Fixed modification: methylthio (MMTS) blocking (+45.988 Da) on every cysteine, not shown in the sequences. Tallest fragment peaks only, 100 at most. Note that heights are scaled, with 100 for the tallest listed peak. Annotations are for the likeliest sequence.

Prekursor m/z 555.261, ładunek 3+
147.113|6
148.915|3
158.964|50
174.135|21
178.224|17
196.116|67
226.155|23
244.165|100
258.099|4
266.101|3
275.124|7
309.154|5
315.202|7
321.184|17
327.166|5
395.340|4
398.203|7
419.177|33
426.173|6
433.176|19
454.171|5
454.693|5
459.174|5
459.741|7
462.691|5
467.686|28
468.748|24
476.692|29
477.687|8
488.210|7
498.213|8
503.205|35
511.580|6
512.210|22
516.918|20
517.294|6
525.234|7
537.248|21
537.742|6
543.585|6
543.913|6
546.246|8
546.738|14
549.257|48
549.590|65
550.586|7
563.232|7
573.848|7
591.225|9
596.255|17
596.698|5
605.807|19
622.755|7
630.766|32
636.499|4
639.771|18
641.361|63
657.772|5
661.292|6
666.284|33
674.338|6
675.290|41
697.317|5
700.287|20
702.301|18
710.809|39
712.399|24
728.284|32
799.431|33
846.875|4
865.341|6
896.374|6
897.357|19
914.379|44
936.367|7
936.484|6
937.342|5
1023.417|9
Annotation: y1 +K (147.113), y2 +P (244.165), y3 +A (315.202), y7 (641.361), y7^2 (321.184), y8 +A (712.399), y9 +S (799.431), y10 +H (936.484), y10^2 (468.748), y12^2 +HH (605.807), y13^2 +H (674.338), y15^3 +SN (516.918), b4 (454.171), b5 +H (591.225), b6 +H (728.284), b7 +H (865.341), b7^2 (433.176), b8^2 +S (476.692), b9 +A (1023.417), b9^2 (512.210), b11^2 +PA (596.255), b12^2 +S (639.771), b13^2 +A (675.290), b14^2 +A (710.809), y2-H2O (226.155), y10-H2O^2 (459.741), b8-H2O^2 (467.686), b9-H2O^2 (503.205), b12-H2O^2 (630.766), b13-H2O^2 (666.284), b14-NH3^2 (702.301), a4 (426.173), a5 (563.232), a6 (700.287), precursor-H2O^3 (549.257), precursor-NH3^3 (549.590), internal HH (275.124), internal SAPA (327.166), internal PASAA (398.203)
Putative peptide: DSNHHHHSAPASAAPK
Posterior probability: 99%
Bond coverage: 13 of 15
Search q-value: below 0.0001
From protein: Peregrin (Brpf1, B2RRD7)
Observed mass: 1662.761 Da

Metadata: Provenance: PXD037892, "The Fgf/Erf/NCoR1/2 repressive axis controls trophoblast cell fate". Biological source: Mus musculus. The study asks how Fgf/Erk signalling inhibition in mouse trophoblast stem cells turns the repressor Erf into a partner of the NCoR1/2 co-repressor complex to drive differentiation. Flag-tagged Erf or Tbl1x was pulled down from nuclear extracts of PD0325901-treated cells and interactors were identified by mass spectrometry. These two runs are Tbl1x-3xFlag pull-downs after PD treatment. The sample: strain: TSGFP trophoblast stem cell line; material: trophoblast stem cells; genotype: Tbl1x-3xFlag overexpression; treatment: PD0325901; dose: 3 µM; extract: anti-FLAG co-immunoprecipitation of nuclear extract, on-bead digest; method: Orbitrap Fusion Lumos. The protease used was trypsin. Tandem mass spectra were obtained by HCD.